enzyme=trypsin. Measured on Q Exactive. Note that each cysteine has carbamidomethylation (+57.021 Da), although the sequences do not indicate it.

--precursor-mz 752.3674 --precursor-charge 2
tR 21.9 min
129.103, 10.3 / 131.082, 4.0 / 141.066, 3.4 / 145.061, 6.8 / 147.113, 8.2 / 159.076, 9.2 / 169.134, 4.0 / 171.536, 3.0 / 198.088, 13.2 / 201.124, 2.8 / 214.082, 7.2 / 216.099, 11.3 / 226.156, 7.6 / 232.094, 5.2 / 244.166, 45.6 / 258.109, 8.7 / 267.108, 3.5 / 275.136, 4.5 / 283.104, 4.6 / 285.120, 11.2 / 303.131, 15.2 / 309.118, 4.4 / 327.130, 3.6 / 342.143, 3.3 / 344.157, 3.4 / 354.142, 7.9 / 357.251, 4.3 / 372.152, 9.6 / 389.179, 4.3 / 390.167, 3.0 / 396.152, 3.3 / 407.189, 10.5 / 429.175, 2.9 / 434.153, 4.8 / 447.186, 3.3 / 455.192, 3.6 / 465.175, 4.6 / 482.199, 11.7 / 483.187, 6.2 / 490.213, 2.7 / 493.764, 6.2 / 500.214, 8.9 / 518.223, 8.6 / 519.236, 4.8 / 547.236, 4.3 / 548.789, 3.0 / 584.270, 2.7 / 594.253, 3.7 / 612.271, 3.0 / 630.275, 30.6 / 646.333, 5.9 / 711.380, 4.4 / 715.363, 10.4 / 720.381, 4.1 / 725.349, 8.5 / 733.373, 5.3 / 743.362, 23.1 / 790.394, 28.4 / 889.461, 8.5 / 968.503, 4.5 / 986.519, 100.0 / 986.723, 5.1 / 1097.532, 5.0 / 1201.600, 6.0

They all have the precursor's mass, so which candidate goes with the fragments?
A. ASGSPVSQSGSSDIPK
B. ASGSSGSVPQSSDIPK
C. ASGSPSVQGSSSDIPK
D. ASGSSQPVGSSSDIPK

Chosen: D (ASGSSQPVGSSSDIPK). Number of matched b and y ions: 9 for A, 10 for B, 10 for C and 15 for D.

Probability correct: 0.99
Interpreted peaks: 129.103 is y1-H2O | 131.082 is a2 | 141.066 is b2-H2O | 145.061 is internal SG | 147.113 is y1 | 159.076 is b2 | 198.088 is b3-H2O | 214.082 is internal SGS-H2O | 216.099 is b3 | 226.156 is y2-H2O | 232.094 is internal SGS | 244.166 is y2 | 275.136 is a4 | 285.120 is b4-H2O | 303.131 is b4 | 357.251 is y3 | 372.152 is b5-H2O | 390.167 is b5 | 493.764 is y10 2+ | 500.214 is b6-H2O | 518.223 is b6 | 548.789 is y11-H2O 2+ | 646.333 is y6 | 715.363 is y7-H2O | 733.373 is y7 | 743.362 is precursor-H2O 2+ | 790.394 is y8 | 889.461 is y9 | 968.503 is y10-H2O | 986.519 is y10 | 1097.532 is y11-NH3 | 1201.600 is y12